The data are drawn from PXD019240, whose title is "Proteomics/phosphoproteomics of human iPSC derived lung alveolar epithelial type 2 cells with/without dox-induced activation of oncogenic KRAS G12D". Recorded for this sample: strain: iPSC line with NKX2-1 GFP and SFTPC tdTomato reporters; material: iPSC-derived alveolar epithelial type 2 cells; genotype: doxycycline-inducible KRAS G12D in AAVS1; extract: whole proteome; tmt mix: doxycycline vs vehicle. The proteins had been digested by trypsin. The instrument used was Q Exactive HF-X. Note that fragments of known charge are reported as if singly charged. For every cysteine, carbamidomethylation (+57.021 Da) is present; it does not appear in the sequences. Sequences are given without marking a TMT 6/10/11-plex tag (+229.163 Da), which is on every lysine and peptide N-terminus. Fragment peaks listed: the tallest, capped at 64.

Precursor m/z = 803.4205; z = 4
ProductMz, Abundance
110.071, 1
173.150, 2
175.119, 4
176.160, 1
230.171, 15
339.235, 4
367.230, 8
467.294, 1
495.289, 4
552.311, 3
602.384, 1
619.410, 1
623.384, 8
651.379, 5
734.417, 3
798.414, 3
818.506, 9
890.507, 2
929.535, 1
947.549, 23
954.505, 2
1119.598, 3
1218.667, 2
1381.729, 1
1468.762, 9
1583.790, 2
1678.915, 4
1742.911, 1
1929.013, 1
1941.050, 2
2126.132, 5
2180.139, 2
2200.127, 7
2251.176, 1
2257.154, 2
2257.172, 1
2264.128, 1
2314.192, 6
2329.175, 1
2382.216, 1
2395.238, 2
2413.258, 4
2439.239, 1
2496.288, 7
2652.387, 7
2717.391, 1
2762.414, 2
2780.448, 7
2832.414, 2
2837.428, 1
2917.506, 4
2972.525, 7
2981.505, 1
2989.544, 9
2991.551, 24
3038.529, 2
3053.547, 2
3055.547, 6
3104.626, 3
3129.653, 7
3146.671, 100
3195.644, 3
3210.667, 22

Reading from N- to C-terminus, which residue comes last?
R = arginine.

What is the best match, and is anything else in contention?
HQGVM[+15.9949]VGMGQKDSYVGDEAQSKR
ID confidence: 99%
Competing matches: n/a

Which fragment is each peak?
imm(H): 110.071
y_1: 175.119
intact tag: 230.171
a_1: 339.235
b_1: 367.230
a_2: 467.294
b_2: 495.289
b_3: 552.311
y_3-NH3: 602.384
y_3: 619.410
a_4: 623.384
b_4: 651.379
b_5-CH4SO: 734.417
b_5: 798.414
y_5: 818.506
b_7-CH4SO: 890.507
y_6-H2O: 929.535
y_6: 947.549
b_7: 954.505
y_8: 1119.598
y_9: 1218.667
y_10: 1381.729
y_11: 1468.762
y_12: 1583.790
b_12-CH4SO: 1678.915
b_12: 1742.911
b_14-CH4SO: 1929.013
y_13: 1941.050
y_15: 2126.132
b_17-CH4SO: 2200.127
y_16: 2257.172
b_17: 2264.128
y_17: 2314.192
b_18-CH4SO: 2329.175
y_18-H2O: 2395.238
y_18: 2413.258
y_19-CH4SO: 2496.288
y_21-CH4SO: 2652.387
y_22-CH4SO: 2780.448
prec: 3210.667

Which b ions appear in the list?
b1, b2, b3, b4, b5, b7, b12 and b17.